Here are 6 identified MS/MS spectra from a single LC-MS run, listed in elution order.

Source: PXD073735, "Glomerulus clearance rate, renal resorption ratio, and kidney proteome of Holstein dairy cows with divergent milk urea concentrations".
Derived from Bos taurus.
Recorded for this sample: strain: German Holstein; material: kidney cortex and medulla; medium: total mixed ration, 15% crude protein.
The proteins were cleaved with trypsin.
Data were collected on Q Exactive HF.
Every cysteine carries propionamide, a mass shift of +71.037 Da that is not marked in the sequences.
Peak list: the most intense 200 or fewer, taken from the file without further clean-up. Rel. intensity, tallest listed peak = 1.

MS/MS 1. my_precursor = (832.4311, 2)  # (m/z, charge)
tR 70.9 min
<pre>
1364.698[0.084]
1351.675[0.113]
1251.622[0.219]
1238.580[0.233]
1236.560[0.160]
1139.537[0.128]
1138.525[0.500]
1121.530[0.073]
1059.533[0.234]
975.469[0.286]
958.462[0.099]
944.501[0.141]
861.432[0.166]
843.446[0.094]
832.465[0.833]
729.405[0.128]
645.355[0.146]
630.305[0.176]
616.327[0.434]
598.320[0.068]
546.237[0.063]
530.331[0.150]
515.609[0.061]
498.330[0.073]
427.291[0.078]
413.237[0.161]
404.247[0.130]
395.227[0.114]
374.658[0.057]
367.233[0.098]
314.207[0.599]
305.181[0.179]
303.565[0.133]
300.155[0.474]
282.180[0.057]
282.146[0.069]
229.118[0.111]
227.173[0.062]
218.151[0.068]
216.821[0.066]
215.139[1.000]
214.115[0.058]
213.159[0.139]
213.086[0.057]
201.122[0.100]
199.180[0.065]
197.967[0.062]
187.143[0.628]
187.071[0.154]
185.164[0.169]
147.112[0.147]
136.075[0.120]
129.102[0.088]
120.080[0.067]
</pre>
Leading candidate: EGLLLYNSEN[+0.9840]NVGLK [95%]; alternatively EGLLLYNSENN[+0.9840]VGLK [5%]
These differ only in where the modification sits.
Calculated mass: 1662.8465 Da
Backbone bonds with an ion: 9 of 14
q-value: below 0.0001
Precursor neutral mass: 1662.848 Da
Explained peaks for the leading candidate:
147.112: y1 +K
530.331: y5
645.355: y6 +N[+0.9840]
861.432: y8 +SE
975.469: y9 +N
1138.525: y10 +Y
1251.622: y11 +L
1364.698: y12 +L
187.071: b2 +EG
300.155: b3 +L
413.237: b4 +L
129.102: y1-H2O
958.462: y9-NH3
282.146: b3-H2O
395.227: b4-H2O
136.075: immonium Y
1139.537: y10 M+1

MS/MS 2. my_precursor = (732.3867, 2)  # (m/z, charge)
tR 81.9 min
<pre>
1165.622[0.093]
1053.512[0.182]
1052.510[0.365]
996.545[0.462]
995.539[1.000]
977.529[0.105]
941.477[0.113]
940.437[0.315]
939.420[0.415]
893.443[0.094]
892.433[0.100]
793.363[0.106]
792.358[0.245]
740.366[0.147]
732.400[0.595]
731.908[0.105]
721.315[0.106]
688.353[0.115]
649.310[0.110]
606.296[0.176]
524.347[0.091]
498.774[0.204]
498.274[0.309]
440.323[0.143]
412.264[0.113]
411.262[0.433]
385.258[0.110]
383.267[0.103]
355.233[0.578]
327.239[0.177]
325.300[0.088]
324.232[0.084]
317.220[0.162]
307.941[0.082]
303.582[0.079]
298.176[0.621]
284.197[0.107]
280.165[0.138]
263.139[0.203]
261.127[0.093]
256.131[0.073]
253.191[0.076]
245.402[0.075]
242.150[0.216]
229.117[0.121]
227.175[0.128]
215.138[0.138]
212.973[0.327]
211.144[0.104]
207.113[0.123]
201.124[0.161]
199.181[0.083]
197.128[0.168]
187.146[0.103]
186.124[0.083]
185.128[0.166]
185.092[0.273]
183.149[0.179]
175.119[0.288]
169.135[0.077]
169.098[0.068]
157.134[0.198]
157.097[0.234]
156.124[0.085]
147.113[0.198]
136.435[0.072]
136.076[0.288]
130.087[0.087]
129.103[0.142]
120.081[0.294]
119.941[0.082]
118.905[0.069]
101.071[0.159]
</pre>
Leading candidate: SPLLIFADCDLGK isolated at M+1 [99%]
Calculated mass: 1461.7538 Da
Backbone bonds with an ion: 9 of 12
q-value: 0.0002
Precursor neutral mass: 1462.759 Da (M+1 peak)
Explained peaks:
147.113: y1 +K
317.220: y3 +LG
606.296: y5 +CD
721.315: y6 +D
792.358: y7 +A
939.420: y8 +F
1052.510: y9 +I
185.092: b2 +SP
298.176: b3 +L
411.262: b4 +L
524.347: b5 +I
129.103: y1-H2O
130.087: y1-NH3
186.124: y2-H2O
280.165: b3-H2O
157.097: a2
383.267: a4
120.081: immonium F
412.264: b4 M+1
793.363: y7 M+1
1053.512: y9 M+1

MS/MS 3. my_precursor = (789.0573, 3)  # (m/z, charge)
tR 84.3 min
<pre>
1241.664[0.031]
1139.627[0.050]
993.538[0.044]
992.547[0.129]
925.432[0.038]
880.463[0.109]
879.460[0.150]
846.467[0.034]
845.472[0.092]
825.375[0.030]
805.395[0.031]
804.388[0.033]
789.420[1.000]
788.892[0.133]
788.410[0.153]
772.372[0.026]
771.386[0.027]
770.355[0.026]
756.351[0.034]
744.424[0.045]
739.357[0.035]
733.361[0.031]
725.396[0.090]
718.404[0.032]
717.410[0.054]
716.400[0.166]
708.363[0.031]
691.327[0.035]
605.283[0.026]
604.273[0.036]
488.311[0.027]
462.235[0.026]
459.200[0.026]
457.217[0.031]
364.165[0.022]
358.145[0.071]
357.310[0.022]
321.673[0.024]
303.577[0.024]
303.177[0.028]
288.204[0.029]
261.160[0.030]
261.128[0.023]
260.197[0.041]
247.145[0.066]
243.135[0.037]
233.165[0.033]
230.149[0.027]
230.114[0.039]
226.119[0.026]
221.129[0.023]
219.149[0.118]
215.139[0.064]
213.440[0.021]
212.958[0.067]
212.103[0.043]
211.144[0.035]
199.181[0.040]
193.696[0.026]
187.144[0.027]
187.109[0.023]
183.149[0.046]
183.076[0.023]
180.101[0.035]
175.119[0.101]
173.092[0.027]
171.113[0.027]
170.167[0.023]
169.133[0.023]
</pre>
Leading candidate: FVSGSM[+15.9949]AGATAQTFIYPMEVLK isolated at M+1 [85%]
Calculated mass: 2363.1541 Da
Backbone bonds with an ion: 7 of 21
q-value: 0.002
Precursor neutral mass: 2364.150 Da (M+1 peak)
Explained peaks:
260.197: y2 +LK
488.311: y4 +EV
716.400: y6 +PM
879.460: y7 +Y
992.547: y8 +I
1139.627: y9 +F
247.145: b2 +FV
219.149: a2
212.103: internal GAT-H2O
230.114: internal GAT
358.145: internal PME
880.463: y7 M+1

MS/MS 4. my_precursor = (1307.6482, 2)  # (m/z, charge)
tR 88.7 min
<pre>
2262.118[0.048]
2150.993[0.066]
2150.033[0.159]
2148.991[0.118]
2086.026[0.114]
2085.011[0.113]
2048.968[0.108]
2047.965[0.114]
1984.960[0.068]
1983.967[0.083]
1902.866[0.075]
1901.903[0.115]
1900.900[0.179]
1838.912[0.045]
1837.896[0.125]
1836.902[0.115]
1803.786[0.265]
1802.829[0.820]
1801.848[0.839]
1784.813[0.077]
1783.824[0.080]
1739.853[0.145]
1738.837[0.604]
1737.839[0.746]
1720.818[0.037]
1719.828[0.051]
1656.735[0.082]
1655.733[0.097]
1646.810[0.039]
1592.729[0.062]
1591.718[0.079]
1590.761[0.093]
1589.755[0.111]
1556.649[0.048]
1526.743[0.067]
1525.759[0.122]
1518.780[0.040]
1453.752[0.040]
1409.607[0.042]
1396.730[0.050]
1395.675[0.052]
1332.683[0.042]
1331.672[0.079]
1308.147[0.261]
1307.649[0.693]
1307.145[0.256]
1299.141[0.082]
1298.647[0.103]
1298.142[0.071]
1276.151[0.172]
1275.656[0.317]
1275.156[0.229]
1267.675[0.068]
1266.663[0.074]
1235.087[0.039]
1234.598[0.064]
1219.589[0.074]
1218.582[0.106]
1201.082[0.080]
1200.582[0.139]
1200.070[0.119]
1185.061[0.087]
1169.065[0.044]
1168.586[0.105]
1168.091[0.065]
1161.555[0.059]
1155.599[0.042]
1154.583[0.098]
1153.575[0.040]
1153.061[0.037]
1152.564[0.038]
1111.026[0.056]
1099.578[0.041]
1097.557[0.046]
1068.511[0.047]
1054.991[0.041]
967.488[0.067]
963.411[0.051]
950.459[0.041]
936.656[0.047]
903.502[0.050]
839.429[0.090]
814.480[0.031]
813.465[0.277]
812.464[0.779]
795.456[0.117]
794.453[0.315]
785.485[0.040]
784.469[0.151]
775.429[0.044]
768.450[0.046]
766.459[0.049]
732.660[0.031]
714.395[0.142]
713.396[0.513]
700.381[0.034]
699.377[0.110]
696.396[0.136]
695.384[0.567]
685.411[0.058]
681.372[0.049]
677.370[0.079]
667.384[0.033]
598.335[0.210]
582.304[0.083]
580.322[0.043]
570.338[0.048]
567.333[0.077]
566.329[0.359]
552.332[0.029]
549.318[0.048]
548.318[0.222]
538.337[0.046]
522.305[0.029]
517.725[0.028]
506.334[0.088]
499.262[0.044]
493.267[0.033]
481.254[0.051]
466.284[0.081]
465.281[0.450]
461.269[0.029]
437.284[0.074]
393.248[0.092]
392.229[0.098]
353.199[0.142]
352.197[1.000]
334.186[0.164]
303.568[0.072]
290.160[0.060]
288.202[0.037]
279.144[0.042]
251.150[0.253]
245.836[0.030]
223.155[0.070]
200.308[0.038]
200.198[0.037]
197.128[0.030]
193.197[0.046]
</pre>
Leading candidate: TIHLTFVPDEEIGGHQGM[+15.9949]ELFVK isolated at M+1 [99%]
Calculated mass: 2612.2945 Da
Backbone bonds with an ion: 14 of 22
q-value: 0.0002
Precursor neutral mass: 2613.282 Da (M+1 peak)
Explained peaks:
393.248: y3 +FVK
506.334: y4 +L
839.429: y7 +GM[+15.9949]E
967.488: y8 +Q
1161.555: y10 +GH
1218.582: y11 +G
1331.672: y12 +I
1589.755: y14 +EE
1801.848: y16 +PD
1900.900: y17 +V
2047.965: y18 +F
2148.991: y19 +T
2262.118: y20 +L
1200.070: y21²⁺ +H
352.197: b3 +TIH
465.281: b4 +L
566.329: b5 +T
713.396: b6 +F
812.464: b7 +V
1646.810: b15
1111.026: b20²⁺
775.429: y7-CH4SO
950.459: y8-NH3
1154.583: y11-CH4SO
1267.675: y12-CH4SO
1525.759: y14-CH4SO
1737.839: y16-CH4SO
1783.824: y16-H2O
1836.902: y17-CH4SO
1983.967: y18-CH4SO
2085.011: y19-CH4SO
1168.091: y21-CH4SO²⁺
197.128: b2-H2O
334.186: b3-H2O
548.318: b5-H2O
695.384: b6-H2O
794.453: b7-H2O
437.284: a4
784.469: a7
1275.156: p-CH4SO²⁺
1298.142: p-H2O²⁺
1307.145: p²⁺
223.155: internal IH-CO
251.150: internal IH
499.262: internal HLTF
353.199: b3 M+1
466.284: b4 M+1
549.318: b5-H2O M+1
567.333: b5 M+1
714.395: b6 M+1
795.456: b7-H2O M+1
813.465: b7 M+1
1168.586: y21-CH4SO²⁺ M+1
1200.582: y21²⁺ M+1
1201.082: y21²⁺ M+2
1219.589: y11 M+1
1275.656: p-CH4SO²⁺ M+1
1276.151: p-CH4SO²⁺ M+2
1298.647: p-H2O²⁺ M+1
1299.141: p-H2O²⁺ M+2
1307.649: p²⁺ M+1
1308.147: p²⁺ M+2
1332.683: y12 M+1
1590.761: y14 M+1
1738.837: y16-CH4SO M+1
1739.853: y16-CH4SO M+2
1784.813: y16-H2O M+1
1837.896: y17-CH4SO M+1
1838.912: y17-CH4SO M+2
1901.903: y17 M+1
1984.960: y18-CH4SO M+1
2048.968: y18 M+1
2086.026: y19-CH4SO M+1

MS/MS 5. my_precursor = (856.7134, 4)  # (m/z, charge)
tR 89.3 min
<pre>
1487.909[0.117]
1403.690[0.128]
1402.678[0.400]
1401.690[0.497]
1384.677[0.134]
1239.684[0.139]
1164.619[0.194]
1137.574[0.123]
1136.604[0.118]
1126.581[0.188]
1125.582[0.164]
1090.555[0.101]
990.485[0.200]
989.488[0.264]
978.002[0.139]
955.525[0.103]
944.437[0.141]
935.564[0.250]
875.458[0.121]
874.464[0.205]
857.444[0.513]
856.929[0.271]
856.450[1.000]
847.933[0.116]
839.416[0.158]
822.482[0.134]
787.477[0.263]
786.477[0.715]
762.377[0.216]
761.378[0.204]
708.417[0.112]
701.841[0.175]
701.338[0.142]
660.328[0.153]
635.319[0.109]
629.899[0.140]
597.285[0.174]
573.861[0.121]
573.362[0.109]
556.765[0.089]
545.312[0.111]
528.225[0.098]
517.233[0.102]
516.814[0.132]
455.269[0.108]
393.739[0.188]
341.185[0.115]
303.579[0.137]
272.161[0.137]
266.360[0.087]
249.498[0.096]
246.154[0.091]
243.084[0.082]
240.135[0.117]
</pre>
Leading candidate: LERPLVNLPLLLDPSSYVPDTVDLTDDALAR isolated at M+3 [90%]
Calculated mass: 3419.8188 Da
Backbone bonds with an ion: 12 of 30
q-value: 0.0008
Precursor neutral mass: 3422.824 Da (M+3 peak)
Explained peaks:
246.154: y2 +AR
545.312: y5 +DAL
660.328: y6 +D
761.378: y7 +T
874.464: y8 +L
989.488: y9 +D
1401.690: y13
701.338: y13²⁺
822.482: b7
935.564: b8 +L
516.814: b9²⁺ +P
573.362: b10²⁺ +L
629.899: b11²⁺ +L
1384.677: y13-NH3
240.135: b4-NH3²⁺
573.861: b10²⁺ M+1
701.841: y13²⁺ M+1
762.377: y7 M+1
990.485: y9 M+1

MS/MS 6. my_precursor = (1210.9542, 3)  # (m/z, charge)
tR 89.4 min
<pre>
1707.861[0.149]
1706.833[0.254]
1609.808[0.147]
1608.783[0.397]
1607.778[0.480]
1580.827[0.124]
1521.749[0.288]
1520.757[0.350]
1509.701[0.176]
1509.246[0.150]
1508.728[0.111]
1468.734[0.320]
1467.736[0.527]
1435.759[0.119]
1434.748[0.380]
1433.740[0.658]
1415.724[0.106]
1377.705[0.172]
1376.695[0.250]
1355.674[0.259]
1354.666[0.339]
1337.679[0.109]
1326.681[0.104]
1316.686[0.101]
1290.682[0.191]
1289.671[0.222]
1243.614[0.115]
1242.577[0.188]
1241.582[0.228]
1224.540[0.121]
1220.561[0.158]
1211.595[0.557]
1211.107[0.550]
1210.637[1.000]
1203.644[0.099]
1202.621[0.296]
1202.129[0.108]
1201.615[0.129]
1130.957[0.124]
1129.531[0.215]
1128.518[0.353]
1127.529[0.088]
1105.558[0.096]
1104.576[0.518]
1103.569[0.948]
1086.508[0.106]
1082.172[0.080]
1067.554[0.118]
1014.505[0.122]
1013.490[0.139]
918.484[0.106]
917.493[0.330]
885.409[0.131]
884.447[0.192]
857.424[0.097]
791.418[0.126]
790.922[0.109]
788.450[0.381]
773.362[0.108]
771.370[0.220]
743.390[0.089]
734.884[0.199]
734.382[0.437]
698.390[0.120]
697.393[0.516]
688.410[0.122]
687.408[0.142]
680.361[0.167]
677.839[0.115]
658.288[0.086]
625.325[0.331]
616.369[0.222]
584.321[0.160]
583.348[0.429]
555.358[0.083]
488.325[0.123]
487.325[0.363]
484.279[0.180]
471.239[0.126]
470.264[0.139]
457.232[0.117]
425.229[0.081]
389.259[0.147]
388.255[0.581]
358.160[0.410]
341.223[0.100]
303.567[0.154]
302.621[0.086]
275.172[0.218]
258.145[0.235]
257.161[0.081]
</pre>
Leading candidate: LIEGAVNPGDTCLIIEDVVSSGSSVWETAEVLQK isolated at M+1 [99%]
Calculated mass: 3628.8182 Da
Backbone bonds with an ion: 23 of 33
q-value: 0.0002
Precursor neutral mass: 3629.841 Da (M+1 peak)
Explained peaks:
275.172: y2 +QK
388.255: y3 +L
487.325: y4 +V
616.369: y5 +E
687.408: y6 +A
788.450: y7 +T
917.493: y8 +E
1103.569: y9 +W
1202.621: y10 +V
1289.671: y11 +S
1376.695: y12 +S
1433.740: y13 +G
1520.757: y14 +S
1607.778: y15 +S
1706.833: y16 +V
484.279: b5
583.348: b6 +V
697.393: b7 +N
1067.554: b11
1241.582: b12 +C
1354.666: b13 +L
1467.736: b14 +I
1580.827: b15 +I
257.161: y2-H2O
258.145: y2-NH3
1415.724: y13-H2O
680.361: b7-NH3
1224.540: b12-NH3
358.160: internal IED
457.232: internal IEDV
470.264: internal EVLQ
658.288: internal PGDTCL
389.259: y3 M+1
488.325: y4 M+1
688.410: y6 M+1
698.390: b7 M+1
1104.576: y9 M+1
1242.577: b12 M+1
1290.682: y11 M+1
1355.674: b13 M+1
1377.705: y12 M+1
1434.748: y13 M+1
1435.759: y13 M+2
1468.734: b14 M+1
1521.749: y14 M+1
1608.783: y15 M+1